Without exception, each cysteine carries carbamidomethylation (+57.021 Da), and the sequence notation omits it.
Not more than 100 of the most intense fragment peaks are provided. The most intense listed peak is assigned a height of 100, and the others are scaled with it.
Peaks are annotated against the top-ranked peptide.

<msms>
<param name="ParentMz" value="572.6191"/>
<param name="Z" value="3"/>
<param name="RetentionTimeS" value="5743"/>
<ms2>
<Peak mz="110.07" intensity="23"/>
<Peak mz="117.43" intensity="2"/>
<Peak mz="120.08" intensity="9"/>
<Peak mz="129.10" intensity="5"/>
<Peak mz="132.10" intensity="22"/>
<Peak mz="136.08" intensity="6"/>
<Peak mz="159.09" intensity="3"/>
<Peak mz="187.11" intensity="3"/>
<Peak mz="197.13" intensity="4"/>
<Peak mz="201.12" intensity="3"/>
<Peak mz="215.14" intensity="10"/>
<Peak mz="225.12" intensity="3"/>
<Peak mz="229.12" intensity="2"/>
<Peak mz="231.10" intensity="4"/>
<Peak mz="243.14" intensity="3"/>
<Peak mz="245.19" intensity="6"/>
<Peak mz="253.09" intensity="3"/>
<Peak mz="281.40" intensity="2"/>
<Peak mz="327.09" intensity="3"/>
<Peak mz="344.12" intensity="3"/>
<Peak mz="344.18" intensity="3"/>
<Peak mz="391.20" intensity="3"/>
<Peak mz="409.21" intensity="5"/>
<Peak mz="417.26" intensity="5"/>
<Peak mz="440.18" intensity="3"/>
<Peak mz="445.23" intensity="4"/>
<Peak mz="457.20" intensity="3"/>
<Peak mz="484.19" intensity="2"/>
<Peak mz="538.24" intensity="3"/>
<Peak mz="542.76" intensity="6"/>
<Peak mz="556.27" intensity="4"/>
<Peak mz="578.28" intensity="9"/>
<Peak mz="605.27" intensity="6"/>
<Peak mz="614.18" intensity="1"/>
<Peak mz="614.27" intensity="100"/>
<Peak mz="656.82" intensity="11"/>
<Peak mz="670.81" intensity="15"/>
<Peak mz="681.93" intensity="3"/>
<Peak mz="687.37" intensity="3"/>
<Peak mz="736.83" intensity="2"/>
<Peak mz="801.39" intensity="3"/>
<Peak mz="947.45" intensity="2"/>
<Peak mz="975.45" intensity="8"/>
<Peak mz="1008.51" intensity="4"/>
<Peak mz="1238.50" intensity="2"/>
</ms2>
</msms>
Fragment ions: 110.07 Imm-H, 120.08 Imm-F, 132.10 y1, 201.12 internal-DL-CO, 229.12 internal-DL, 245.19 y2, 253.09 internal-HD, 417.26 b3, 605.27 b11-H2O^2+, 614.27 b11^2+, 670.81 b12^2+, 801.39 b7, 975.45 b9
ID: FLRPGDDSSHDLMLL (high)
Elemental formula: C75H118N20O24S
Monoisotopic mass: 1714.8349 Da
Error: +0.4 ppm
Backbone bonds with an ion: 7 of 14
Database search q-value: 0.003

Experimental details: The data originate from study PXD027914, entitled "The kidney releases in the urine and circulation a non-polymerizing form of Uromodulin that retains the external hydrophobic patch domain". The specimen is from Homo sapiens. Sample conditions: material: urine; method: Orbitrap Exploris 480, FAIMS 3 compensation voltages, 180 min gradient. The protein sample was treated with trypsin for digestion. Frag. method: HCD.